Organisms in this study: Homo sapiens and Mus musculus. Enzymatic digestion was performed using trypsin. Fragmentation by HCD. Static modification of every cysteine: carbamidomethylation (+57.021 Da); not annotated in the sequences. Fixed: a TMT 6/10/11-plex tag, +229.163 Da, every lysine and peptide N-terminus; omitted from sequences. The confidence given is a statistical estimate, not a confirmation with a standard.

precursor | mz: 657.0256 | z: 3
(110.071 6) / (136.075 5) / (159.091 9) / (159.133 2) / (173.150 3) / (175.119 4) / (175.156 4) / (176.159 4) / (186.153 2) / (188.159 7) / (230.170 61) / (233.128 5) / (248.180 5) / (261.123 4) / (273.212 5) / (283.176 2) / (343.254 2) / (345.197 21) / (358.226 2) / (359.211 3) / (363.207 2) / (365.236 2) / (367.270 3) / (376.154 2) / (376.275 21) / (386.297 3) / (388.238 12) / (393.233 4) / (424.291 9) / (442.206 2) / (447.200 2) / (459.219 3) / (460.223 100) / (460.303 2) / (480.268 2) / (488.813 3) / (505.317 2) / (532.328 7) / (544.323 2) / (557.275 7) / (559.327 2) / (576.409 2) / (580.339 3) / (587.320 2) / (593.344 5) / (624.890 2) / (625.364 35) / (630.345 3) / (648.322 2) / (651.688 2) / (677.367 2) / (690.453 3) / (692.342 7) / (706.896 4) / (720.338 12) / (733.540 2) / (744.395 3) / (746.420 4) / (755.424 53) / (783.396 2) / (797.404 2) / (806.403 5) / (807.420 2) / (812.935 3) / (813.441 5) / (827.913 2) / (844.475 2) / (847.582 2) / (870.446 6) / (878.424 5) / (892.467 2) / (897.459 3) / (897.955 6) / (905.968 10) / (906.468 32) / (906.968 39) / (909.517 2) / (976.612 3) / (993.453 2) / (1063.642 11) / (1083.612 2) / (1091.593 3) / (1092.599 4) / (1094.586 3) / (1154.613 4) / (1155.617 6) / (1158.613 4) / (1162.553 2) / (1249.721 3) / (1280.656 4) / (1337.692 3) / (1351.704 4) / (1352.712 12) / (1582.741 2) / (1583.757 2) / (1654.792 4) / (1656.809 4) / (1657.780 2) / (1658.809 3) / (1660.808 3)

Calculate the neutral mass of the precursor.
Mass (neutral) 1968.055 Da, computed as (m/z − 1.00728) × 3.

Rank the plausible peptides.
DDPYWSENKK
Confidence: secure, 99%

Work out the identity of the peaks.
{"136.075": "Imm-Y", "159.091": "Imm-W", "230.170": "tag ion", "233.128": "int(PY-CO)", "261.123": "int(PY)", "345.197": "b1", "367.270": "y2++", "376.275": "y1", "424.291": "y3++", "442.206": "b2-H2O", "447.200": "int(PYW)", "460.223": "b2", "488.813": "y4++", "532.328": "y5++", "557.275": "b3", "625.364": "y6++", "692.342": "a4", "706.896": "y7++", "720.338": "b4", "733.540": "y2", "746.420": "y8-H2O++", "755.424": "y8++", "797.404": "b9++", "812.935": "y9++", "813.441": "y9++ isotope", "847.582": "y3", "976.612": "y4", "993.453": "b6", "1063.642": "y5", "1249.721": "y6"}

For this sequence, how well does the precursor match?
The deviation from the calculated m/z of 657.0260 is -0.6 ppm.

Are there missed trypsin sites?
1 left uncut: after K9.

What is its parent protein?
SAFB-like transcription modulator (SLTM, Q9NWH9, Homo sapiens), residues 737 to 746; the same sequence is also encoded elsewhere (other genes: 1).

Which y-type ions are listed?
y1, y2, y3, y4, y5, y6, y7, y8 and y9.